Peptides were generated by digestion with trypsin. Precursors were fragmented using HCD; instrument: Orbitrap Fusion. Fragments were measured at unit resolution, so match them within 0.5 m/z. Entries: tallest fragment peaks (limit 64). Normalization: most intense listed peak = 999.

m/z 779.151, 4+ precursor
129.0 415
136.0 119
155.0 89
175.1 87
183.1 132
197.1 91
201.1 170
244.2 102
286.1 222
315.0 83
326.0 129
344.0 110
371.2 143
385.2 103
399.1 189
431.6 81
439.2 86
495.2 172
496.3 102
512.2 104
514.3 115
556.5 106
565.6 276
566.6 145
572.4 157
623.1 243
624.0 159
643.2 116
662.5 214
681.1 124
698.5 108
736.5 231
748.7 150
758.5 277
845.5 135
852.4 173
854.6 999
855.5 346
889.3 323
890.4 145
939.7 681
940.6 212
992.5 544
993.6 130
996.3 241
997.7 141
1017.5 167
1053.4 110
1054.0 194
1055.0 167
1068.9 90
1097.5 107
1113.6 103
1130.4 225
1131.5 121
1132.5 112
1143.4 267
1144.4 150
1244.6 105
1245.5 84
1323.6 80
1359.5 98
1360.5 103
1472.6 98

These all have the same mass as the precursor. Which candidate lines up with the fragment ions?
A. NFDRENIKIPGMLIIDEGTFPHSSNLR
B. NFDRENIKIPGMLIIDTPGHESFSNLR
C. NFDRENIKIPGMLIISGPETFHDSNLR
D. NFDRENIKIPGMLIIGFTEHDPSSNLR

B: NFDRENIKIPGMLIIDTPGHESFSNLR. Matched b and y ions stand at 16 for A, 20 for B, 16 for C and 14 for D.

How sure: 99%
Assigned peaks: 175.1 y1, 244.2 b2-H2O, 385.2 y3-NH3, 495.2 y8(2+), 572.4 y10(2+), 852.4 y7, 889.3 b7, 890.4 b7 M+1, 992.5 y18(2+), 1017.5 b8, 1054.0 b19-H2O(2+), 1130.4 b9, 1143.4 y10, 1144.4 y10 M+1, 1244.6 y11, 1245.5 y11 M+1, 1359.5 y12, 1472.6 y13